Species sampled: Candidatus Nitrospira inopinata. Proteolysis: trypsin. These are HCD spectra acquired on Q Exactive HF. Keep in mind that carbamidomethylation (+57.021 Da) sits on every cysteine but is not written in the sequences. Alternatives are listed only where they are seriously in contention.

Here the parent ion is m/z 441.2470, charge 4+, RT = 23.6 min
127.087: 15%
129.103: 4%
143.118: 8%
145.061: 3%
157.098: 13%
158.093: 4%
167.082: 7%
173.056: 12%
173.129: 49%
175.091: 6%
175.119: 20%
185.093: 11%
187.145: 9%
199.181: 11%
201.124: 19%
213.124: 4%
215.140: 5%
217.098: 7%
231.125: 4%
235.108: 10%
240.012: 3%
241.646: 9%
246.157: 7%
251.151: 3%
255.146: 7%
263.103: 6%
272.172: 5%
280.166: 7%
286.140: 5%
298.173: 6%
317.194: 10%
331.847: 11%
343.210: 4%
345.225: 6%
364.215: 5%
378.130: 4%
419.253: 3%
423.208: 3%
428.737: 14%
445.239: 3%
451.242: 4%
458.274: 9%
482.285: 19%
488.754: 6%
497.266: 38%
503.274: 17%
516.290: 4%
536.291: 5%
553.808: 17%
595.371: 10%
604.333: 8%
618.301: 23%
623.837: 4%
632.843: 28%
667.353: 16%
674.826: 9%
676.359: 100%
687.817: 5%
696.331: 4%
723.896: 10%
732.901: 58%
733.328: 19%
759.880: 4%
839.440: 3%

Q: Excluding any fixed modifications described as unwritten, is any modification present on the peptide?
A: No modification to report.

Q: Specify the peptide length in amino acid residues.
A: A total of 16 residues.

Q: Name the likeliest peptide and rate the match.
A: PSLLSGTLHEREVAPR - 99%

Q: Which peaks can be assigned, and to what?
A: int. SG (145.061), a2 (157.098), y1-NH3 (158.093), b2-H2O (167.082), int. SL-CO (173.129), y1 (175.119), b2 (185.093), int. TL-CO (187.145), int. SL (201.124), int. TL (215.140), int. LH (251.151), y2-NH3 (255.146), y2 (272.172), b3-H2O (280.166), b3 (298.173), y8+++ (331.847), y3 (343.210), y6++ (364.215), int. HER (423.208), y7++ (428.737), y12+++ (451.242), y8-NH3++ (488.754), y8++ (497.266), y9++ (553.808), y10++ (604.333), y11-H2O++ (623.837), y11++ (632.843), y12-H2O++ (667.353), y12++ (676.359), y13-H2O++ (723.896), y13++ (732.901), y7-NH3 (839.440)

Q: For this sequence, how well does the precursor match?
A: Compared with the calculated m/z (441.2456), the error amounts to +3.2 ppm.

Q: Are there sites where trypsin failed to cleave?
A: 1 found, after R11.

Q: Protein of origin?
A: Nitroreductase (NITINOP_0163, A0A0S4KL71), residues 163 to 178.

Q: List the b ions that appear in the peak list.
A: b2 and b3.